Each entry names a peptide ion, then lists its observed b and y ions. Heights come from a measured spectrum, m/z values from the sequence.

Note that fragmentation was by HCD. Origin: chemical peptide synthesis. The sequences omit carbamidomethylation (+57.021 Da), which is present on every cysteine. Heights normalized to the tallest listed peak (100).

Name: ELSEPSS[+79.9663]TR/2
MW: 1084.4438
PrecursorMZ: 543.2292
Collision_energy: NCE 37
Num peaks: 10
175.119 64 y(1)
243.134 38 b(2)
276.167 66 y(2)
314.129 80 y(5)(2+)
330.166 14 b(3)
443.165 4 y(3)
530.197 8 y(4)
627.250 100 y(5)
643.293 11 b(6)
843.324 28 y(7)

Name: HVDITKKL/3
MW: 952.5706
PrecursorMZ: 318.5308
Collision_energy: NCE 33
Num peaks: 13
132.102 5 y(1)
237.135 71 b(2)
245.173 3 y(4)(2+)
260.197 57 y(2)
301.715 2 y(5)(2+)
352.162 100 b(3)
359.229 2 y(6)(2+)
388.292 15 y(3)
411.745 2 b(7)(2+)
465.246 16 b(4)
489.340 16 y(4)
566.293 3 b(5)
717.451 2 y(6)

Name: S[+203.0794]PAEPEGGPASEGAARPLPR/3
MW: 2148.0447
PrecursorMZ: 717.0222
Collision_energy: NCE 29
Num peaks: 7
482.309 1 y(4)
639.849 3 y(13)(2+)
668.360 10 y(14)(2+)
732.881 4 y(15)(2+)
781.408 100 y(16)(2+)
845.929 8 y(17)(2+)
881.448 11 y(18)(2+)

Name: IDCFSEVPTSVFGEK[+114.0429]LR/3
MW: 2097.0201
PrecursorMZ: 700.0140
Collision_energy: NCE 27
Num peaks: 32
175.119 8 y(1)
229.118 19 b(2)
288.203 8 y(2)
358.706 4 y(5)(2+)
389.149 29 b(3)
432.240 30 y(6)(2+)
481.775 3 y(7)(2+)
525.291 4 y(8)(2+)
530.341 11 y(3)
536.217 5 b(4)
575.814 2 y(9)(2+)
623.249 13 b(5)
624.341 100 y(10)(2+)
659.383 12 y(4)
673.875 17 y(11)(2+)
716.405 72 y(5)
738.396 2 y(12)(2+)
752.292 12 b(6)
781.912 9 y(13)(2+)
851.360 27 b(7)
855.446 6 y(14)(2+)
863.473 78 y(6)
935.462 3 y(15)(2+)
962.542 11 y(7)
992.975 4 y(16)(2+)
1049.574 14 y(8)
1136.493 3 b(10)
1150.621 8 y(9)
1235.561 2 b(11)
1247.674 41 y(10)
1346.743 2 y(11)
1562.817 1 y(13)

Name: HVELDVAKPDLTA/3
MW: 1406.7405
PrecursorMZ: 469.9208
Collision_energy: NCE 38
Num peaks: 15
191.103 34 y(2)
237.135 100 b(2)
366.177 32 b(3)
465.251 2 y(9)(2+)
479.261 23 b(4)
495.274 3 b(9)(2+)
516.266 5 y(5)
552.788 13 b(10)(2+)
594.288 78 b(5)
609.330 2 b(11)(2+)
644.361 3 y(6)
693.357 37 b(6)
715.398 1 y(7)
764.394 35 b(7)
892.489 3 b(8)